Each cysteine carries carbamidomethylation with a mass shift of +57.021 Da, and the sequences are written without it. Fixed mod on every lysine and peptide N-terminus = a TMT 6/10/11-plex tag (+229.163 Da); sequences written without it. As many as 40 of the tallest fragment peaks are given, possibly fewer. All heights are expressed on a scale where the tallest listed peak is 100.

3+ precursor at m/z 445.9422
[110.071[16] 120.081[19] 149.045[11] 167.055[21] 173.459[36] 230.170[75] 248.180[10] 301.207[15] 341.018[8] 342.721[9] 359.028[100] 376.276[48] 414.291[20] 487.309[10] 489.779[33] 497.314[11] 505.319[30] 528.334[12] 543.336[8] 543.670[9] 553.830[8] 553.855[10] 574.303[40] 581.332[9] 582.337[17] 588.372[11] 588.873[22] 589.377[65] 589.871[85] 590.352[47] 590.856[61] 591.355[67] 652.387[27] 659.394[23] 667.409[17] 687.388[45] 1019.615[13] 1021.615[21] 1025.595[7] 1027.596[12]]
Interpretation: ALNRFEK (very strong)
Elemental formula: C55[13C]8H104N14[15N]2O15
Calculated monoisotopic mass: 1334.8076 Da
Error: -2.1 ppm
Share of listed intensity explained: 25%
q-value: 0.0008
Source protein: WD repeat-containing protein 64 (WDR64, B1ANS9)
Organism: Homo sapiens
Peak annotations:
[110.071[16](?) 120.081[19](imm F) 149.045[11](?) 167.055[21](?) 173.459[36](?) 230.170[75](cleaved tag) 248.180[10](?) 301.207[15](b1) 341.018[8](?) 342.721[9](b4^2+) 359.028[100](?) 376.276[48](y1) 414.291[20](b2) 487.309[10](y2-18) 489.779[33](?) 497.314[11](?) 505.319[30](y2) 528.334[12](b3) 543.336[8](?) 543.670[9](?) 553.830[8](?) 553.855[10](?) 574.303[40](?) 581.332[9](?) 582.337[17](?) 588.372[11](?) 588.873[22](?) 589.377[65](?) 589.871[85](?) 590.352[47](?) 590.856[61](?) 591.355[67](?) 652.387[27](y3) 659.394[23](?) 667.409[17](b4-17) 687.388[45](?) 1019.615[13](?) 1021.615[21](?) 1025.595[7](?) 1027.596[12](?)]

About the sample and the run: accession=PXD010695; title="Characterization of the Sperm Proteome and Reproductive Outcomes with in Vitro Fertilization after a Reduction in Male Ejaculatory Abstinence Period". Organism of origin: Homo sapiens. The sample: material: sperm from semen; clinical group: normal. Proteins were proteolysed with trypsin. Spectra were recorded on Orbitrap Fusion using HCD fragmentation.